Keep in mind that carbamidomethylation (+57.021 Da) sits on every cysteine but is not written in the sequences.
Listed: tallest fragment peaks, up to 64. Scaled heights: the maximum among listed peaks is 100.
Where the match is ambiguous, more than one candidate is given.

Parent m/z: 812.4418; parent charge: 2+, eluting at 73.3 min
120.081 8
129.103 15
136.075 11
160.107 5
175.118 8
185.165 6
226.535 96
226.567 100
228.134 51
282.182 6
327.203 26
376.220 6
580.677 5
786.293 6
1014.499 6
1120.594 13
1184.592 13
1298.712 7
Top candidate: LNVLGLM(+15.99)NTYIASAK
How sure: 0.90
Close rivals: none
Mods: oxidation on M7 | Elemental formula: C72H122N18O22S | Calculated monoisotopic mass: 1622.8702 Da | Precursor mass error: -0.7 ppm | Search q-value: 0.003 | Source protein: NAD-binding protein (FOMPIDRAFT_158592, S8FWU7) | Measured neutral mass: 1622.869 Da
Ions assigned:
- 129.103: y1-H2O
- 136.075: imm. Y
- 228.134: b2
- 327.203: b3
- 376.220: y4
- 1014.499: y9
- 1120.594: y11-CH4SO
- 1184.592: y11

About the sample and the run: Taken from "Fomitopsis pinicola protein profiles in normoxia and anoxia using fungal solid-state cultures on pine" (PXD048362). Source species: Fomitopsis pinicola. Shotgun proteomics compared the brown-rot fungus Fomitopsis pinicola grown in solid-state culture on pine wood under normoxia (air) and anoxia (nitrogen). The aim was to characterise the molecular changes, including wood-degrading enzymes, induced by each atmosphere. The proteins had been digested by trypsin. MS/MS acquired on Orbitrap Exploris 480.